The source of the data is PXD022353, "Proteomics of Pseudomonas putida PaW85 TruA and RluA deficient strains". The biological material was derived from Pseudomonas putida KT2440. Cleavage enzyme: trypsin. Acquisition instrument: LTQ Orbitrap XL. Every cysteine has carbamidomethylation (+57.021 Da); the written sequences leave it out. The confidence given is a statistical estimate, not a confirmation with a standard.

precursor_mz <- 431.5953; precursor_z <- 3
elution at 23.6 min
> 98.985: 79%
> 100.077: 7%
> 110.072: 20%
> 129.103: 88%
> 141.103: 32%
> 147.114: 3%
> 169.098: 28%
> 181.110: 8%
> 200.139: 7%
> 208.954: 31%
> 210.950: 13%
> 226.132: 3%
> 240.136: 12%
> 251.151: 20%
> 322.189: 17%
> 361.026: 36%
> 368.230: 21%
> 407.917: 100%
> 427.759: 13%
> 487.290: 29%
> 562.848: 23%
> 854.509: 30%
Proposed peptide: APAAKPAAKPAATK
Match confidence: very likely
Next best: none found
PTMs: none; Chemical formula: C58H101N17O16; Theoretical neutral mass: 1291.7612 Da; Precursor mass error: +2.2 ppm; Share of listed intensity explained: 61%; Cleavages seen: 6 of 13; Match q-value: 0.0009; From protein: Transcriptional regulatory protein AlgP (algP, Q88RD8); Position in protein: 267-280; Protein's organism: Pseudomonas putida; Measured neutral mass: 1291.764 Da; Order taken from the database: A4-K5, P6-K9, P10-T13
Fragment ions: 129.103 y1-H2O, 141.103 a2, 147.114 y1, 169.098 b2, 240.136 b3, 368.230 PAAK internal, 407.917 y13³⁺, 427.759 y9²⁺, 487.290 y5, 562.848 y12²⁺, 854.509 y9